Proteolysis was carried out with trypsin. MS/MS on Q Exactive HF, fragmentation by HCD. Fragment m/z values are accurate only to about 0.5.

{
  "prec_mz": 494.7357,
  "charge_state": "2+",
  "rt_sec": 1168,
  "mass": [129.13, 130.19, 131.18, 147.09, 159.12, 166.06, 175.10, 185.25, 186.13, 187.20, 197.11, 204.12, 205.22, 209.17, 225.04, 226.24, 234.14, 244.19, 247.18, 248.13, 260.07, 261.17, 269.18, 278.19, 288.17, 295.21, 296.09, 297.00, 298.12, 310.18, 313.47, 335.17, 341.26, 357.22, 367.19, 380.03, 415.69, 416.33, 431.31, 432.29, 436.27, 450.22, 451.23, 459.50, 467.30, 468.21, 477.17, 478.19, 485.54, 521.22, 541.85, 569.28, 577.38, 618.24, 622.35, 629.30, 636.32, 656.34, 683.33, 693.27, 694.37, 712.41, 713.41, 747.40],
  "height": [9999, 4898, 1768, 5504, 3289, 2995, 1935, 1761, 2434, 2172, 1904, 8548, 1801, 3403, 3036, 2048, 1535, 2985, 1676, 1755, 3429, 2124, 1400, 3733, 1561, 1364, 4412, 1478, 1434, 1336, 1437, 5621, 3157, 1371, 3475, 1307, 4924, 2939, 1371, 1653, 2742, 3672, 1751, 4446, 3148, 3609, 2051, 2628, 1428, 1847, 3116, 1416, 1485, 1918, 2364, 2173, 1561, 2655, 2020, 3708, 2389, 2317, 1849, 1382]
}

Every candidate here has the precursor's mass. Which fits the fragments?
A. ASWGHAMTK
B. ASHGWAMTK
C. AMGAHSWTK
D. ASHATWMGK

Select D (ASHATWMGK).

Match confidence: 99%
Peak assignments: [(129.13, "y1-H2O"), (147.09, "y1"), (159.12, "Imm-W"), (186.13, "y2-H2O"), (204.12, "y2"), (278.19, "b3-H2O"), (296.09, "b3"), (335.17, "y3"), (367.19, "b4"), (415.69, "y7(2+)"), (459.50, "y8(2+)"), (468.21, "b5"), (521.22, "y4"), (622.35, "y5"), (636.32, "b6-H2O"), (693.27, "y6")]